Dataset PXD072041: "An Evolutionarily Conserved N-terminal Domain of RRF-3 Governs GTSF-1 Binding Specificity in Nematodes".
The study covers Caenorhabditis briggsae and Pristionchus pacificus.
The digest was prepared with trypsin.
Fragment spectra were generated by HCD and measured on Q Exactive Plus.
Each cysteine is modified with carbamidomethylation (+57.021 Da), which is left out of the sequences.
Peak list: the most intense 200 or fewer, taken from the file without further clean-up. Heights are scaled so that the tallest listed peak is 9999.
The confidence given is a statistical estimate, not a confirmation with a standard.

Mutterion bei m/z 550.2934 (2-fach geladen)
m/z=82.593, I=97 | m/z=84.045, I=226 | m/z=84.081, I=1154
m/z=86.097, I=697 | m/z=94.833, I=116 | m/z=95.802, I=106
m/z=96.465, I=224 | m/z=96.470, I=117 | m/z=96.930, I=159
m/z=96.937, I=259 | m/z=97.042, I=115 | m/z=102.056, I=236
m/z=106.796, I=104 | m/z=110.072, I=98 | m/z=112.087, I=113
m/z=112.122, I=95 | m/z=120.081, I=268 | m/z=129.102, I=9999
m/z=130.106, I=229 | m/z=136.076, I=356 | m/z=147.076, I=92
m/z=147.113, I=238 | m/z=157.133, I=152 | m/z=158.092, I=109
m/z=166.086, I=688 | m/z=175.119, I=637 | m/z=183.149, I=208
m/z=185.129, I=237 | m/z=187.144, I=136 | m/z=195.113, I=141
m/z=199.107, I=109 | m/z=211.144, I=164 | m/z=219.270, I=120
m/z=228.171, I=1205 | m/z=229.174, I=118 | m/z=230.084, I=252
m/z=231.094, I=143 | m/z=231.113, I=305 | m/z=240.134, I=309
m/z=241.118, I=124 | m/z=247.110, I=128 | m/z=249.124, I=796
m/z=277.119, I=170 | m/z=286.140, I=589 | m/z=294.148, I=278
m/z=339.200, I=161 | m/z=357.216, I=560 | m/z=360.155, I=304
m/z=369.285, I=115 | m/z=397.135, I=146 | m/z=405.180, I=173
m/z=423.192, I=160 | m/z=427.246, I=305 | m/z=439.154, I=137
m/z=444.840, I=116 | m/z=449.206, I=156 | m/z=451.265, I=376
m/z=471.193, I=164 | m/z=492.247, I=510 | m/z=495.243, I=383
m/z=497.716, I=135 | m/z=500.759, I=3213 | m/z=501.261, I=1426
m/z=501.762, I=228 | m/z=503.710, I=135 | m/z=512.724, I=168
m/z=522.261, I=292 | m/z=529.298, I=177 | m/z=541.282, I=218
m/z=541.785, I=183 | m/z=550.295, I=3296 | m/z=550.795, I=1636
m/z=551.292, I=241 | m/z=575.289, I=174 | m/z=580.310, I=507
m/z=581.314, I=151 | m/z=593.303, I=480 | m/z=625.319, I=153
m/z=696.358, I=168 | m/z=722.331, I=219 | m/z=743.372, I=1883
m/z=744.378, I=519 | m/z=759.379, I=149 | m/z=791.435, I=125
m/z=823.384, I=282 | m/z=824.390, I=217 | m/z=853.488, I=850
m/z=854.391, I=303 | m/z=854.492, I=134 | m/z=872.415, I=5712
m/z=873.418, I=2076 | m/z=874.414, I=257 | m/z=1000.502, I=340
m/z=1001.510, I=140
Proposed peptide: VKEYELYR 99%
Mods: none; Calculated monoisotopic mass: 1098.5710 Da; Precursor mass error: +1.2 ppm; Cleavages seen: 6 of 7; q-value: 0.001; Protein: Rpl-11.2 (WBGene00203869, A0A2A6BGI5); Protein's organism: Pristionchus pacificus; Precursor neutral mass: 1098.572 Da; Stretches of unproven order: L6-Y7
Peak identities: imm E-H2O (84.045), imm K-NH3 (84.081), imm L/I (86.097), imm E (102.056), imm R-NH3 (112.087), imm Y (136.076), y1-NH3 (158.092), y1 (175.119), b2-NH3 (211.144), b2 (228.171), b2 13C (229.174), b3-H2O (339.200), b3 (357.216), y3 (451.265), y7-NH3 2+ (492.247), y7 2+ (500.759), y7 2+ 13C (501.261), y7 2+ 13C2 (501.762), precursor-H2O 2+ (541.282), precursor-H2O 2+ 13C (541.785), precursor 2+ (550.295), precursor 2+ 13C (550.795), precursor 2+ 13C2 (551.292), y4 (580.310), y4 13C (581.314), y5 (743.372), y5 13C (744.378), y6 (872.415), y6 13C (873.418), y6 13C2 (874.414), y7 (1000.502), y7 13C (1001.510)